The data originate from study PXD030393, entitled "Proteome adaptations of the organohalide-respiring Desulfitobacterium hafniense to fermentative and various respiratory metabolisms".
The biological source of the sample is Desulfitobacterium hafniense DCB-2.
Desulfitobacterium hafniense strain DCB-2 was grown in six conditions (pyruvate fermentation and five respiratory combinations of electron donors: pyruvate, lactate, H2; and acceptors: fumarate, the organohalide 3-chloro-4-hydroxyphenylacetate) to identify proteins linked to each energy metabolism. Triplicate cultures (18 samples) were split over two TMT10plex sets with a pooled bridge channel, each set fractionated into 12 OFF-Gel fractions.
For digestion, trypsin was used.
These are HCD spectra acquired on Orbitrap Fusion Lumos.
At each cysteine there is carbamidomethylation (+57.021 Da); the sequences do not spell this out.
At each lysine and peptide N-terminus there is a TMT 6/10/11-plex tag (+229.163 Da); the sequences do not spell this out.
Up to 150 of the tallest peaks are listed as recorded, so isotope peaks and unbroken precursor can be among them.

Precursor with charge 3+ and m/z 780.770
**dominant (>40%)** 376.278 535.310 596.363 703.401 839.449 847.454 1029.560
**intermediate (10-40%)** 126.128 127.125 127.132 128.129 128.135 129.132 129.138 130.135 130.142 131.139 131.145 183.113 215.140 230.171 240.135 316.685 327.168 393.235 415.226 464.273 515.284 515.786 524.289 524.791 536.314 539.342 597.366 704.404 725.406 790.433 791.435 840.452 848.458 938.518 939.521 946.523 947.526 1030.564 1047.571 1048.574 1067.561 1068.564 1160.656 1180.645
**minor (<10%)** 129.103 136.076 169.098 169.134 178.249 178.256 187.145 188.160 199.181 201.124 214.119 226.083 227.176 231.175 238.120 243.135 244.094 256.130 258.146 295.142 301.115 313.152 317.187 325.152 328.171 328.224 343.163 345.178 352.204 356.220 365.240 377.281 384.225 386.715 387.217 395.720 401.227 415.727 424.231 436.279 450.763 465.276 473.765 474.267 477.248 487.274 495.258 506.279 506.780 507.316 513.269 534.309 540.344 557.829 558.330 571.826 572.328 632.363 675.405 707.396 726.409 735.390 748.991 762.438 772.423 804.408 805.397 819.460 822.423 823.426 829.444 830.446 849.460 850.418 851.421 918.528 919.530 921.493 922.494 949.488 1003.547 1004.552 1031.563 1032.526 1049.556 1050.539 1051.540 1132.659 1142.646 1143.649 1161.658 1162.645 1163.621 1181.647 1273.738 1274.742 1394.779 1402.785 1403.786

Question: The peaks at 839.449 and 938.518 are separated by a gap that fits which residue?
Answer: That is a gap of 99.069, so it matches valine (V) (residue mass 99.068).

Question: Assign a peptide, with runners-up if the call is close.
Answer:
  YAAPASGVTLIEVNEGYK - confident, 99%

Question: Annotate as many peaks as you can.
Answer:
  376.28 y1
  539.34 y2
  596.36 y3
  725.41 y4
  839.45 y5
  938.52 y6
  1067.56 y7
  1180.65 y8
  1394.78 y10
  819.46 y13++
  393.24 b1
  464.27 b2
  535.31 b3
  632.36 b4
  703.40 b5
  790.43 b6
  847.45 b7
  946.52 b8
  1047.57 b9
  1160.66 b10
  1273.74 b11
  1402.79 b12
  707.40 y4-H2O
  822.42 y5-NH3
  921.49 y6-NH3
  1049.56 y7-H2O
  1050.54 y7-NH3
  1162.65 y8-H2O
  1163.62 y8-NH3
  772.42 b6-H2O
  829.44 b7-H2O
  1029.56 b9-H2O
  1142.65 b10-H2O
  365.24 a1
  436.28 a2
  507.32 a3
  675.41 a5
  762.44 a6
  918.53 a8
  1132.66 a10
  169.10 internal AP
  183.11 internal VT-H2O
  187.15 internal TL-CO
  199.18 internal LI-CO
  201.12 internal VT
  214.12 internal VN
  215.14 internal TL
  226.08 internal NE-H2O
  227.18 internal LI
  238.12 internal PAS-H2O
  240.14 internal AAP
  243.14 internal IE
  244.09 internal NE
  256.13 internal PAS
  258.15 internal GVT
  301.12 internal NEG
  313.15 internal PASG
  325.15 internal EVN-H2O
  327.17 internal APAS
  328.22 internal TLI
  343.16 internal EVN
  345.18 internal SGVT
  356.22 internal LIE
  513.27 internal PASGVT
  136.08 Imm-Y
  230.17 cleaved tag
  126.13 reporter
  127.13 reporter
  127.13 reporter
  128.13 reporter
  128.14 reporter
  129.13 reporter
  129.14 reporter
  130.14 reporter
  130.14 reporter
  131.14 reporter
  131.15 reporter
  231.18 cleaved tag isotope
  328.17 internal APAS isotope
  377.28 y1 isotope
  465.28 b2 isotope
  536.31 b3 isotope
  540.34 y2 isotope
  597.37 y3 isotope
  704.40 b5 isotope
  726.41 y4 isotope
  791.44 b6 isotope
  823.43 y5-NH3 isotope
  830.45 b7-H2O isotope
  840.45 y5 isotope
  848.46 b7 isotope
  849.46 b7 2nd isotope
  919.53 a8 isotope
  922.49 y6-NH3 isotope
  939.52 y6 isotope
  947.53 b8 isotope
  1030.56 b9-H2O isotope
  1031.56 b9-H2O 2nd isotope
  1048.57 b9 isotope
  1051.54 y7-NH3 isotope
  1068.56 y7 isotope
  1143.65 b10-H2O isotope
  1161.66 b10 isotope
  1181.65 y8 isotope
  1274.74 b11 isotope
  1403.79 b12 isotope

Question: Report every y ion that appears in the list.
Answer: y1, y2, y3, y4, y5, y6, y7, y8, y10 and y13.

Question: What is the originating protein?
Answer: Segregation and condensation protein B (scpB, B8FPL0), residues 49 to 66.

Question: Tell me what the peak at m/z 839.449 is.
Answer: m/z: 839.449 | Ion: y5 | Description: the last 5 residues (NEGYK), charge 1+